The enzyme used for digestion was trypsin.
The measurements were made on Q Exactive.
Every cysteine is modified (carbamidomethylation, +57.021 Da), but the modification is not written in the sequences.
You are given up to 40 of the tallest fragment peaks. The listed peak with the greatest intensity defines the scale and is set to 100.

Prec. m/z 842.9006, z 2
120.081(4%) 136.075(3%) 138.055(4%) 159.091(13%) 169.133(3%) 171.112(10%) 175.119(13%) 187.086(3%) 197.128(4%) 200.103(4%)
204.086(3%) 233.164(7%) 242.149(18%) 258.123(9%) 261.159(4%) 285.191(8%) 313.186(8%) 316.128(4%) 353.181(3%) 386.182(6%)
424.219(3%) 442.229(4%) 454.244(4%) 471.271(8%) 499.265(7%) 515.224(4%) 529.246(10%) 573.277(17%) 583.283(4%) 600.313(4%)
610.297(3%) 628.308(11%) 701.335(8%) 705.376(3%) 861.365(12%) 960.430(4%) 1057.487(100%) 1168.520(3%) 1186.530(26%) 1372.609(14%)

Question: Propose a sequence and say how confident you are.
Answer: {"LGAAWEPVCGAPWDR": "confident, 99%"}

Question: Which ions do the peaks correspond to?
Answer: immonium W = 159.091, PV-28 internal = 169.133, b2 = 171.112, y1 = 175.119, PV internal = 197.128, GAA internal = 200.103, b3 = 242.149, AW internal = 258.123, a4 = 285.191, b4 = 313.186, WE internal = 316.128, GAAW internal = 386.182, a5 = 471.271, b5 = 499.265, y9^2 = 529.246, y4 = 573.277, a6 = 600.313, b6-18 = 610.297, b6 = 628.308, y6 = 701.335, y7 = 861.365, y8 = 960.430, y9 = 1057.487, y10-18 = 1168.520, y10 = 1186.530, y11 = 1372.609